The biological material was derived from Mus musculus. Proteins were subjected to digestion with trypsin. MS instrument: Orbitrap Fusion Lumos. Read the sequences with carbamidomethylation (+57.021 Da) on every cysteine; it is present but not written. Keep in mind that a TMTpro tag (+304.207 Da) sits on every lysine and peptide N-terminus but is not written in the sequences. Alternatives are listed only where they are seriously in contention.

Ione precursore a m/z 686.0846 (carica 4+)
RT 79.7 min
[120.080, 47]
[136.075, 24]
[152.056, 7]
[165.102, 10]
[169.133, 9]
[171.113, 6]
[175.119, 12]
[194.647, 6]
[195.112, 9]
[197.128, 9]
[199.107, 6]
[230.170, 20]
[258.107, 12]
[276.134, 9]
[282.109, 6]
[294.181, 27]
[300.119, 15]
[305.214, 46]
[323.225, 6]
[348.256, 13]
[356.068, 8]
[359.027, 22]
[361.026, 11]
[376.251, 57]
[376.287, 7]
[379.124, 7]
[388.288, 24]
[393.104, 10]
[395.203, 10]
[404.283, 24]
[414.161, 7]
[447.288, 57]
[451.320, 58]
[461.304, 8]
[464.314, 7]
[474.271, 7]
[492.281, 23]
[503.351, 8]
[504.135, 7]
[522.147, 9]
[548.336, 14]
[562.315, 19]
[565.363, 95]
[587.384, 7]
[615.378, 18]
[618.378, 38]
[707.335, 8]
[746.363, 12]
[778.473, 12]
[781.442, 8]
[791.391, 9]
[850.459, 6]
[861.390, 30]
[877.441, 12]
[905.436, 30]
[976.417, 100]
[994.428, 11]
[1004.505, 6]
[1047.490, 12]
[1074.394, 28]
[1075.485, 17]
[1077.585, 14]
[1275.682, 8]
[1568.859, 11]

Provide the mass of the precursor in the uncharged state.
From (m/z − 1.00728) × 4 we get 2740.309 Da.

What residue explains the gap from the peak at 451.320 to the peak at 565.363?
The match is asparagine (N): gap 114.043, residue mass 114.043.

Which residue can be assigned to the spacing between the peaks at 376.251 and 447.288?
Spacing 71.037 -> alanine (A), residue mass 71.037.

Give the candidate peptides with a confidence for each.
1. AADS(+79.97)DDDVPPVPTPSDGGVNK (99%)

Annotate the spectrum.
976.417 [b7-H3PO4]; 565.363 [y2]; 451.320 [y1]; 447.288 [b2]; 376.251 [b1]; 305.214 [whole tag]; 861.390 [b6-H3PO4]; 1074.394 [b7]; 294.181 [VPP internal]; 492.281 [PPVPT internal]; 562.315 [b3]; 1075.485 [b8-H3PO4]; 300.119 [PSD internal]; 548.336 [y2-NH3]; 1077.585 [y8]; 348.256 [a1]; 778.473 [y5]; 746.363 [b5-H3PO4]; 1568.859 [y13]; 195.112 [PP internal]; 169.133 [VP-CO internal]; 197.128 [VP internal]; 1275.682 [y10]; 414.161 [PSDGG internal]; 199.107 [PT internal]; 171.113 [PT-CO internal]; 282.109 [PSD-H2O internal]

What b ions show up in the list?
b1, b2, b3 and b7.

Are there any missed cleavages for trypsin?
Zero.

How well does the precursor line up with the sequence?
Calculated m/z 686.0845 implies an error of +0.1 ppm.

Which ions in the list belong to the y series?
y1, y2, y5, y8, y10 and y13.